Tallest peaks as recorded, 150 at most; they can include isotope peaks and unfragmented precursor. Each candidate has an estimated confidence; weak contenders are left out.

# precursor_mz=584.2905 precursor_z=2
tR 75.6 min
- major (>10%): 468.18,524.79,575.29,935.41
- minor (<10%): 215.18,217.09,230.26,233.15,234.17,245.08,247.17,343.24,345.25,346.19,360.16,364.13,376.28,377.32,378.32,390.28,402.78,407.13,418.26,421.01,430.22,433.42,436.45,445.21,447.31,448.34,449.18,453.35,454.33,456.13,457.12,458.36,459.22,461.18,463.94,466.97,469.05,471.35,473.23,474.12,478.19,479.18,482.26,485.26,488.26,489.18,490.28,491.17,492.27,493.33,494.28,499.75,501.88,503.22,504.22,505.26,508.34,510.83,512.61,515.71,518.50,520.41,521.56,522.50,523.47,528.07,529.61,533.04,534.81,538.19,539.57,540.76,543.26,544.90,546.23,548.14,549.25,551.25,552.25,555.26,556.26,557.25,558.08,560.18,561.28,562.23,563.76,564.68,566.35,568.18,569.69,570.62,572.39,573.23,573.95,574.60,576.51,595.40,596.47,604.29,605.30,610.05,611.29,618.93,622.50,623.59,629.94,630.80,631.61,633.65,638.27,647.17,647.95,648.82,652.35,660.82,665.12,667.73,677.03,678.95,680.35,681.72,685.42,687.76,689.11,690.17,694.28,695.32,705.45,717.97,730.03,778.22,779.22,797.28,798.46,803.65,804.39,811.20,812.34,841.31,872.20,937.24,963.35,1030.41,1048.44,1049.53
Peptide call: (+229.16)-C(+57.02)LWDMLT
Est. probability: 98%
Chemical formula: C49[13C]4H83N10[15N]O14S2
Error: -0.2 ppm
Cleavages seen: 2 of 6
From protein: Cysteine-rich and transmembrane domain-containing protein 1 (CYSTM1, Q9H1C7)
Residues: 91-97
Taxon: Homo sapiens
Precursor neutral mass: 1166.566 Da
Order not fixed by the main ion series: C1-D4, L6-T7
Annotated peaks: 804.39 = b4; 935.41 = b5; 575.29 = p-18^2

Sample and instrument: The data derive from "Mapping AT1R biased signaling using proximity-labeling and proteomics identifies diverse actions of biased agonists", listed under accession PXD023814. The sample material stems from Homo sapiens. The protein sample was treated with trypsin for digestion. The experiment used CID for fragmentation. MS2 resolution: low (0.5 m/z tolerance).